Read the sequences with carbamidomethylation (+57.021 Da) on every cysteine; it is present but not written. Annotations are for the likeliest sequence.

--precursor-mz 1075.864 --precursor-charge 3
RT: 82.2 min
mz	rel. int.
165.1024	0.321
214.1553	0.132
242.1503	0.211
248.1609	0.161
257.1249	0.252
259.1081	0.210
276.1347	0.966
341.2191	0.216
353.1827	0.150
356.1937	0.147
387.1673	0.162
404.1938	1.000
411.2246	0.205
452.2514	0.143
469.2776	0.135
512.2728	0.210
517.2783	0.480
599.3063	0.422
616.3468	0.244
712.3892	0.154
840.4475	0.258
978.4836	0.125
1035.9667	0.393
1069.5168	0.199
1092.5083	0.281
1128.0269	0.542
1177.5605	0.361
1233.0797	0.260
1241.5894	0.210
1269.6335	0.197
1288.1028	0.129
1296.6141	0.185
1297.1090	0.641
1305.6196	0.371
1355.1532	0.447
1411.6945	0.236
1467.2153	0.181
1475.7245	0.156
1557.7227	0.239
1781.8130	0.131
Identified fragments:
ion	m/z
QL-CO internal	214.16
QL internal	242.15
y2+	248.16
QQ internal	257.12
b2-NH3+	259.11
b2+	276.13
QLV internal	341.22
VQQ internal	356.19
b3-NH3+	387.17
b3+	404.19
y3+	411.22
QQLV internal	469.28
y4+	512.27
b4+	517.28
y5+	599.31
b5+	616.35
y6+	712.39
y7+	840.45
y18++	1035.97
y9+	1069.52
y19++	1092.51
y20++	1128.03
y21++	1177.56
y22-NH3++	1233.08
y22++	1241.59
y11+	1269.63
y23-H2O++	1296.61
y23-NH3++	1297.11
y23++	1305.62
y24++	1355.15
y25++	1411.69
y26-NH3++	1467.22
y26++	1475.72
y13+	1557.72
y15+	1781.81
Rank 1: FQQLVQQVALGTMSHCQSLNDQLSTYTK [confident]
Bonds covered: 19 of 27
Observed mass: 3224.570 Da
Order not fixed by the main ion series: F1-Q2, G11-M13, S14-H15, C16-Q17, S18-L19, N20-D21, T27-K28

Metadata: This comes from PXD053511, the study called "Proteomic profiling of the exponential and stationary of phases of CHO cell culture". This sample is of Cricetulus griseus origin. Sample details: strain: CHO-K1GS (non-antibody producing); material: cell pellet; medium: CD FortiCHO with 4 mM L-glutamine; treatment: cycloheximide before harvest; dose: 100 µg/ml for 5 min; time: 96 h (exponential phase). enzyme=trypsin. Acquired on Orbitrap Eclipse with HCD.